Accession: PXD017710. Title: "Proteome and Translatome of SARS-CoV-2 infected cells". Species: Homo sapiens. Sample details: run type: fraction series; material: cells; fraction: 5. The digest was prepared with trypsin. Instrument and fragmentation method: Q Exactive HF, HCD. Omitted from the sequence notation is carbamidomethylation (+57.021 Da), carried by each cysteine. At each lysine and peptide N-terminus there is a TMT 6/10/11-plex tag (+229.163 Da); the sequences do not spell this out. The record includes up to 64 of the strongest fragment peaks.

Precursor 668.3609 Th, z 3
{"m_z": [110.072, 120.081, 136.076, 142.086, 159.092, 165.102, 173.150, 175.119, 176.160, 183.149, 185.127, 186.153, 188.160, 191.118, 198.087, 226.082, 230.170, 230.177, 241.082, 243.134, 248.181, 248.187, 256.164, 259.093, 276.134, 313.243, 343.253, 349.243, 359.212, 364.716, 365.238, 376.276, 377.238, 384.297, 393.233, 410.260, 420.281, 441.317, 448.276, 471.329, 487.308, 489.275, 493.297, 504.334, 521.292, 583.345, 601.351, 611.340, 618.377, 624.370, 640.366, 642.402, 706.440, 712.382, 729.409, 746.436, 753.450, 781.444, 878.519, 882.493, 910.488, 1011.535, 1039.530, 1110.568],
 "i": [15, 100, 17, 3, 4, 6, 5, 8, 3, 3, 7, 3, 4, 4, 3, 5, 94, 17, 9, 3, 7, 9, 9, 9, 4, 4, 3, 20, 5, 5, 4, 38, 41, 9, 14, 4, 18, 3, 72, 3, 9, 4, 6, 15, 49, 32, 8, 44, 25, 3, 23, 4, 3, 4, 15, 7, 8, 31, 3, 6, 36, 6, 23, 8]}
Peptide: YQFIEEAFQNQK
Chance of being right: 50%
Other candidates: YQFLEEAFQNQK (50%)
The I/L forms fit the peaks equally well.
Fragment assignments under the best match: 120.081 = F immonium | 136.076 = Y immonium | 230.170 = whole tag | 241.082 = int EE-H2O | 243.134 = int IE | 259.093 = int EE | 276.134 = int QF | 365.238 = a1 | 376.276 = y1 | 393.233 = b1 | 487.308 = y2-NH3 | 493.297 = a2 | 504.334 = y2 | 521.292 = b2 | 601.351 = y3-NH3 | 618.377 = y3 | 640.366 = a3 | 729.409 = y4-NH3 | 746.436 = y4 | 753.450 = a4 | 781.444 = b4 | 882.493 = a5 | 910.488 = b5 | 1011.535 = a6 | 1039.530 = b6 | 1110.568 = b7